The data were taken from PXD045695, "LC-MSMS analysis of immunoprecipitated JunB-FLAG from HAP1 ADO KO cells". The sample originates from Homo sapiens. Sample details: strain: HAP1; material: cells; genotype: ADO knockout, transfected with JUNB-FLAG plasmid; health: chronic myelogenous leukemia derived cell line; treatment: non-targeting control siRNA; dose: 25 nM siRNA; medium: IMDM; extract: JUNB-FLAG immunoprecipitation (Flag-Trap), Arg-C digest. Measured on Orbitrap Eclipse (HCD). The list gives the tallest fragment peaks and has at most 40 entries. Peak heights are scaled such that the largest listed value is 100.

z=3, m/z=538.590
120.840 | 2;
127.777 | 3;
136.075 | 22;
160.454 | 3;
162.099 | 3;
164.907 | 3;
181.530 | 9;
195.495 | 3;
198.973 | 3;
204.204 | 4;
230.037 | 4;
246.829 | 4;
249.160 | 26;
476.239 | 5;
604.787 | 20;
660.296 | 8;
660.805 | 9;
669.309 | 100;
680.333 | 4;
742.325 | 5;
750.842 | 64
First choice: LYEQERDEAAAYR, probability 90%
Modifications: none; Matched intensity: 81%; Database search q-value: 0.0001; Protein match: Amyloid-beta A4 precursor protein-binding family A member 1 (APBA1, Q02410); Protein positions: 215-227; Residues the ladder does not order: Q4-E5, R6-D7, E8-R13
Peaks accounted for:
y6: 680.333
y8(2+): 476.239
y10(2+): 604.787
y11(2+): 669.309
y12(2+): 750.842
y12-NH3(2+): 742.325
a2: 249.160
Y immonium: 136.075